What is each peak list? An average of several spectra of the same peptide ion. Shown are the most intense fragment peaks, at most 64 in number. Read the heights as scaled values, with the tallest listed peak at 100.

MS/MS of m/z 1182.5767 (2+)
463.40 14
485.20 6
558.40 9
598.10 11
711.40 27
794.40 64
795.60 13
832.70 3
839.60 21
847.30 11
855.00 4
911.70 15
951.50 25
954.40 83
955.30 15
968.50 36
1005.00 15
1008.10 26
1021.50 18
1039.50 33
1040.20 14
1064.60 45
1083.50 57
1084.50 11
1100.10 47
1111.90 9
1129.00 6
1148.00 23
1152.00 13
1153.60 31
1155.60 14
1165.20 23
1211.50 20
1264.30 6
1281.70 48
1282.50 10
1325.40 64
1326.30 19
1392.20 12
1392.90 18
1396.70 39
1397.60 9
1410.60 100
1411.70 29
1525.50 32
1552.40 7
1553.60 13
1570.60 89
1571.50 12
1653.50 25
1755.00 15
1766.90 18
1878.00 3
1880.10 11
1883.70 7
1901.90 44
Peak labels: 463.40 y4 | 794.40 y7 +PSF | 954.40 y8 +C(+57.02) | 1083.50 y9 +E | 1211.50 y10 +Q | 1325.40 y11 +N | 1396.70 y12 +A | 1525.50 y13 +E | 1766.90 y15 +LQ | 485.20 b4 | 711.40 b6 +LL | 839.60 b7 +Q | 968.50 b8 +E | 1039.50 b9 +A | 1153.60 b10 +N | 1281.70 b11 +Q | 1410.60 b12 +E | 1570.60 b13 +C(+57.02) | 1901.90 b16 +PSF | 951.50 b8-NH3 | 1021.50 b9-H2O | 1553.60 b13-NH3 | 1883.70 b16-H2O | 795.60 y7 13C | 955.30 y8 13C | 1084.50 y9 13C | 1282.50 b11 13C | 1326.30 y11 13C | 1397.60 y12 13C | 1411.70 b12 13C | 1571.50 b13 13C
Peptide candidates:
  ELIELLQEANQEC(+57.02)PSFLIAM(+15.99) [near certain]
PTMs: carbamidomethylation on C13 and oxidation on M20
Calculated monoisotopic mass: 2363.1389 Da
Matched intensity: 72%
Bond coverage: 11 of 19
Taxon: Schizosaccharomyces pombe
Stretches of unproven order: E1-E4, P14-F16, L17-M20

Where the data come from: The sample material stems from Schizosaccharomyces pombe. Ions fragmented via CID. Fragment tolerance: 0.5 m/z.